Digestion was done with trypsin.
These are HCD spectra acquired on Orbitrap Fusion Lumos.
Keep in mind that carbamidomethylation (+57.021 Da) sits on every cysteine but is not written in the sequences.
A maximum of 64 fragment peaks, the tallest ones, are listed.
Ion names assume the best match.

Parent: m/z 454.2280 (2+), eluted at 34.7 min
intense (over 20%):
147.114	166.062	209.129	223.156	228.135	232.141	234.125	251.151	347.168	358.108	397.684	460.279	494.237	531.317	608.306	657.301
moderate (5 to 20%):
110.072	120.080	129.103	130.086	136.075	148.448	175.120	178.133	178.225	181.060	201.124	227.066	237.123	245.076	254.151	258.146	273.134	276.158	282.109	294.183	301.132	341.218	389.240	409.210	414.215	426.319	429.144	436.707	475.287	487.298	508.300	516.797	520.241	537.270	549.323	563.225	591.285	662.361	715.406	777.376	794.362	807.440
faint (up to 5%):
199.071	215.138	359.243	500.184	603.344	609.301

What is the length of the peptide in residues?
The peptide is 7 residues long.

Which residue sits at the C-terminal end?
Arginine, symbol R.

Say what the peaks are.
110.072 -> immonium H | 120.080 -> immonium F | 136.075 -> immonium Y | 175.120 -> y1 | 223.156 -> a2 | 232.141 -> y2 | 251.151 -> b2 | 273.134 -> int. HY-CO | 301.132 -> int. HY | 347.168 -> y3 | 397.684 -> y6 2+ | 414.215 -> b3 | 494.237 -> y4 | 563.225 -> int. HYFD | 657.301 -> y5 | 794.362 -> y6

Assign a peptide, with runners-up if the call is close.
LHYFDGR, probability 99%

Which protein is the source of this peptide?
Glutathione S-transferase A3 (Gsta3, P30115), residues 7 to 13.

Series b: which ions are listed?
b2 and b3.